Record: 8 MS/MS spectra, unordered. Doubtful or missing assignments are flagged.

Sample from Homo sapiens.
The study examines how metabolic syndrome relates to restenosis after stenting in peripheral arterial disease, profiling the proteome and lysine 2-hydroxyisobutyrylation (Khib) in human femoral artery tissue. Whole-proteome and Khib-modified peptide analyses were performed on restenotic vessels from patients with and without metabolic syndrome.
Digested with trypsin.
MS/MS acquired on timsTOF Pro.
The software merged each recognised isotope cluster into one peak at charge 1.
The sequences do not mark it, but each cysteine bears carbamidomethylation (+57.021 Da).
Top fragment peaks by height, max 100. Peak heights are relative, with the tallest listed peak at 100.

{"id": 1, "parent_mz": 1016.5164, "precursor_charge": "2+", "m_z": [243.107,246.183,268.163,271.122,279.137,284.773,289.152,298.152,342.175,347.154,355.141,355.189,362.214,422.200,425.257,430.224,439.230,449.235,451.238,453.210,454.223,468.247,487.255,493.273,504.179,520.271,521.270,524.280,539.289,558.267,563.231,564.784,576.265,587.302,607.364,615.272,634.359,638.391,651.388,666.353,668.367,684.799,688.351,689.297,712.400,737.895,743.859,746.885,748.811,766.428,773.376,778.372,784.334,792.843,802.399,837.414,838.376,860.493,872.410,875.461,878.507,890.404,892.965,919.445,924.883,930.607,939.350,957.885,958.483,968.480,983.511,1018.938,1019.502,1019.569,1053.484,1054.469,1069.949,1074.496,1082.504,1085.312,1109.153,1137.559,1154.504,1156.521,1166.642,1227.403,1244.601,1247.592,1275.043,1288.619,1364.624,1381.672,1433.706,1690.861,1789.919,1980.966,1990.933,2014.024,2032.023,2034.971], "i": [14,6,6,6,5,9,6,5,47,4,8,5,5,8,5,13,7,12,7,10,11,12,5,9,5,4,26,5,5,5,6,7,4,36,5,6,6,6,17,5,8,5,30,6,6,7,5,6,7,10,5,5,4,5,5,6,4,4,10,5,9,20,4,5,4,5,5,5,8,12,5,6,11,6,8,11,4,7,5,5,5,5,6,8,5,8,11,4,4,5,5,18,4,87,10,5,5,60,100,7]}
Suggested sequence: QNVPVINITYDSTPEDVK [firm]
Peak annotations:
243.107 b2
246.183 y2
342.175 b3
422.200 b4-17
439.230 b4
521.270 b5-17
587.302 y5
634.359 b6-17
638.391 int. PVINIT
651.388 b6
688.351 y6
837.414 y15-17^2
860.493 b8-18
872.410 y8-18
878.507 b8
890.404 y8
1053.484 y9
1154.504 y10
1364.624 y12-17
1381.672 y12
1690.861 y15
1789.919 y16
2032.023 parent

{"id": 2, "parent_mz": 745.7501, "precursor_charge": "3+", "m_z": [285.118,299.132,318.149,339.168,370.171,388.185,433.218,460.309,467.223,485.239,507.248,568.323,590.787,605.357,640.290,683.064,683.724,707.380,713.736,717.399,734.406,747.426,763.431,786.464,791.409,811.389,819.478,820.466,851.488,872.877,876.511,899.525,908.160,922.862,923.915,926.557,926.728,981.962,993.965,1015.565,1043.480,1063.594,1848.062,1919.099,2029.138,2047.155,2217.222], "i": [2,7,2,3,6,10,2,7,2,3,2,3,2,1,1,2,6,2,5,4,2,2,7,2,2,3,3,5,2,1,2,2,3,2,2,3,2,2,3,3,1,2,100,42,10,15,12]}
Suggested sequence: STQAPLIIRPDSGNPLDTVLK [good]
Peak annotations:
299.132 b3-18
370.171 b4-18
388.185 b4
460.309 y4
467.223 b5-18
485.239 b5
683.064 y19^3
819.478 y15^2
899.525 y8
1015.565 y19-17^2
1848.062 y17
1919.099 y18
2029.138 y19-18
2047.155 y19

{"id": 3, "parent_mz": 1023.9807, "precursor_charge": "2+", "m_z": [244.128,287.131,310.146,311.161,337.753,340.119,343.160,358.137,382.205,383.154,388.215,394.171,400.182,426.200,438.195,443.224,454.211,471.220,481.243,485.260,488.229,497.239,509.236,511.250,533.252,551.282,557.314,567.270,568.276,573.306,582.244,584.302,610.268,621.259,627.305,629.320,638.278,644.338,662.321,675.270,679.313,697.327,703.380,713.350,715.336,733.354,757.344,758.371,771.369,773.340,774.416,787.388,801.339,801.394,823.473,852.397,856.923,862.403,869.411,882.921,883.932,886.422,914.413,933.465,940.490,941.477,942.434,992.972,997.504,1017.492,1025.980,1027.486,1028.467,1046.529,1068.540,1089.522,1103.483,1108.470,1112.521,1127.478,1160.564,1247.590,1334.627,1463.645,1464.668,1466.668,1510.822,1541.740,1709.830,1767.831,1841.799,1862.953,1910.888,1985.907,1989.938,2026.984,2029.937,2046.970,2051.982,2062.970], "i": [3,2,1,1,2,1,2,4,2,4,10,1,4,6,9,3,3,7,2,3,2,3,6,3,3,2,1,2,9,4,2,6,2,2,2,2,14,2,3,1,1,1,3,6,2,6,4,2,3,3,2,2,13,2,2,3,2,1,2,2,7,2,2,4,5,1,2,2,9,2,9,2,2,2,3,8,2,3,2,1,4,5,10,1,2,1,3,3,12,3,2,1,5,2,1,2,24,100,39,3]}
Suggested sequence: AGNDLIESSAGEEASNLQNK [good]
Peak annotations:
244.128 y2-17
340.119 b4-18
358.137 b4
443.224 a5
471.220 b5
567.270 b6-17
584.302 b6
703.380 y6
713.350 b7
774.416 y7
869.411 b9-18
886.422 y8-17
1089.522 y10
1127.478 b12-17
1160.564 y11
1247.590 y12
1334.627 y13
1463.645 y14
2046.970 parent

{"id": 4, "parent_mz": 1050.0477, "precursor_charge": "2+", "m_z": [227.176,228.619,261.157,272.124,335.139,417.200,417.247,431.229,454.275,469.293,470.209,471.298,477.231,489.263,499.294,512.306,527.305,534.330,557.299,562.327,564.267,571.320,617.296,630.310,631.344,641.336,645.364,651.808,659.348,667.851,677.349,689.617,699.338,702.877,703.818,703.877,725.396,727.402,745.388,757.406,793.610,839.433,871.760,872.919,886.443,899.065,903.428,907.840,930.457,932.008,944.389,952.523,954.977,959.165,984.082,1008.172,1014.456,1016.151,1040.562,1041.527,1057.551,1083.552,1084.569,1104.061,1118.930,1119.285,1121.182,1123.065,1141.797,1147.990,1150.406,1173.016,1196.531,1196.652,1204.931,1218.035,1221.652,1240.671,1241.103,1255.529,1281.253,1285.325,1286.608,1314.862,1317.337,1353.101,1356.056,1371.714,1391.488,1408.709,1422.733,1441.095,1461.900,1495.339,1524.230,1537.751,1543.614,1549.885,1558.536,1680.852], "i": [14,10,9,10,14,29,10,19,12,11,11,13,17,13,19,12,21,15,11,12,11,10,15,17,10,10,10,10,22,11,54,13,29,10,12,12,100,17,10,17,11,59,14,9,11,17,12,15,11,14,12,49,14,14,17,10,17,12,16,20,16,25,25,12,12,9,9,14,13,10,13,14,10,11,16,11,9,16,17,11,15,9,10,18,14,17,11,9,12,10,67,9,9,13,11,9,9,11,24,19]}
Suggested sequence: LFSTLDPELMLNPENLPR [firm]
Peak annotations:
261.157 b2
431.229 b4-18
499.294 y4
534.330 a5
562.327 b5
659.348 b6-18
677.349 b6
702.877 y12-18^2
725.396 y6
839.433 y7
903.428 b8
952.523 y8
1041.527 parent-17^2
1083.552 y9
1196.652 y10
1422.733 y12
1537.751 y13

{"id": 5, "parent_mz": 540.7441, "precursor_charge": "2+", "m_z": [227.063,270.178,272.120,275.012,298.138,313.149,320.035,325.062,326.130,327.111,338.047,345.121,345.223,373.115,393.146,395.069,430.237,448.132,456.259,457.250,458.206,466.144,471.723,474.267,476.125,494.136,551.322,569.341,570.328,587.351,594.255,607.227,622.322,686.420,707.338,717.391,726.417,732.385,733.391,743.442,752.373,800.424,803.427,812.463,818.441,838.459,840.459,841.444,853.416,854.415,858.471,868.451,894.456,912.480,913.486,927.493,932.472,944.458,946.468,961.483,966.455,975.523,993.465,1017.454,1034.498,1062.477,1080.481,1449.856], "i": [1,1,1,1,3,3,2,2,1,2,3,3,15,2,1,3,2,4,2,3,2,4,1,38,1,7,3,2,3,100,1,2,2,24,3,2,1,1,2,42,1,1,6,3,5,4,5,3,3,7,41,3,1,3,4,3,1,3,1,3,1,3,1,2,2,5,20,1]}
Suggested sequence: M[+15.9949]AGEMAEGLR [speculative]; MAGEM[+15.9949]AEGLR [speculative]
These differ only in where the modification sits.
Peak annotations (top candidate):
345.223 y3
456.259 y4-18
457.250 y4-17
474.267 y4
607.227 b6
1080.481 parent

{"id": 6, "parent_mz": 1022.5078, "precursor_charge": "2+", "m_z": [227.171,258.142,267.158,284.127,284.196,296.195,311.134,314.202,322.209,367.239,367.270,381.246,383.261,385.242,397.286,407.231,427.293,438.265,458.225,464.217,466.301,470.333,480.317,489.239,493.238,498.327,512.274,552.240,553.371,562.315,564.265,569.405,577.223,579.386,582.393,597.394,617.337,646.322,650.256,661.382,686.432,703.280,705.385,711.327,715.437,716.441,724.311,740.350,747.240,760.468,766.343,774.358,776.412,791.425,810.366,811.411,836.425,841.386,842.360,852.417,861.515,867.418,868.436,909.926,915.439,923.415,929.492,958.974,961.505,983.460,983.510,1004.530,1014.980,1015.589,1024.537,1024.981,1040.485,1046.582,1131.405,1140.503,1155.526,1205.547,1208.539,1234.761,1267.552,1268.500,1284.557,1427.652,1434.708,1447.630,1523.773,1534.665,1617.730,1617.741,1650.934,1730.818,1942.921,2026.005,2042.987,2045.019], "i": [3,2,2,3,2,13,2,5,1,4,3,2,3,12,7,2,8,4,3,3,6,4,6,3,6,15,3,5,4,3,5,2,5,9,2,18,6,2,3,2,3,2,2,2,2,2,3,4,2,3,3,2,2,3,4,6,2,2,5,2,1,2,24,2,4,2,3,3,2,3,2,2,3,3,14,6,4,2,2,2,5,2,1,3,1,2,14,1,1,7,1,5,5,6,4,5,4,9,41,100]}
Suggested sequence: ITVIAVYEDGDGGHLTGNGR [firm]
Peak annotations:
284.196 int. VIA
296.195 b3-18
314.202 b3
385.242 int. TVIA
427.293 b4
470.333 a5
480.317 b5-18
498.327 b5
569.405 a6
579.386 b6-18
597.394 b6
617.337 y6
724.311 y14^2
760.468 b7
811.411 y8
868.436 y9
915.439 y18^2
983.460 y10
1004.530 b9
1040.485 y11
1155.526 y12
1267.552 y13-17
1284.557 y13
1427.652 b14
1447.630 y14
1617.730 y16
1730.818 y17

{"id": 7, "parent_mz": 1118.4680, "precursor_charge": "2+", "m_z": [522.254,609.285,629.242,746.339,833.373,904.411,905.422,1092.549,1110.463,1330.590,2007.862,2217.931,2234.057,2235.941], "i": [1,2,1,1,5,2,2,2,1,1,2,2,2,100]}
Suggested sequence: [+42.0106]-ADVEDGEETCALASHSGSSGSK [good]
Peak annotations:
522.254 y6
609.285 y7
629.242 b6
746.339 y8
833.373 y9
904.411 y10
2007.862 y20
2235.941 parent

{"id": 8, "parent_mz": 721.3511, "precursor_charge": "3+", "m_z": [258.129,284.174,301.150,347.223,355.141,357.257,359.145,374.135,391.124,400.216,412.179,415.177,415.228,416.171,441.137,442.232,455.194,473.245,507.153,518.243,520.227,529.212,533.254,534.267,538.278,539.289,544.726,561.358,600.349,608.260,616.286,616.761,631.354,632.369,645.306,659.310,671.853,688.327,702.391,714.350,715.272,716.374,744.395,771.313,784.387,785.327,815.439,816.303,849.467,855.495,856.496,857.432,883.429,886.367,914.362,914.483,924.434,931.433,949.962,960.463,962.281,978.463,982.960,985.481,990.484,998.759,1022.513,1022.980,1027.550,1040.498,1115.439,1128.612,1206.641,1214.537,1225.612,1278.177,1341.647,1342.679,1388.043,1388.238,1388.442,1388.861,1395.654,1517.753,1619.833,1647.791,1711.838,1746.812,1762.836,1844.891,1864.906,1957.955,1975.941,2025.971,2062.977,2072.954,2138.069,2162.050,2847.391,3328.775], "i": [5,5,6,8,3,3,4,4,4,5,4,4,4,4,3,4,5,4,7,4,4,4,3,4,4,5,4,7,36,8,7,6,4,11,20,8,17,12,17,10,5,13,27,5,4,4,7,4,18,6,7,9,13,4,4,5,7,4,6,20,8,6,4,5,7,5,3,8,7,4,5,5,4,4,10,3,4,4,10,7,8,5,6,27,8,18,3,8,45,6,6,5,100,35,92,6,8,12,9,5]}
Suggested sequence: VSGGVDMSSHQEVFASLFHK [firm]
Peak annotations:
284.174 y2
301.150 b4
400.216 b5
539.289 y9^2
631.354 y5
659.310 y18^3
671.853 y11^2
688.327 y19^3
702.391 y6
849.467 y7
931.433 y16^2
1022.980 y19-18^2
1342.679 y11
1647.791 y14
1762.836 y15
1844.891 y16-17
1957.955 y18-18
1975.941 y18
2062.977 y19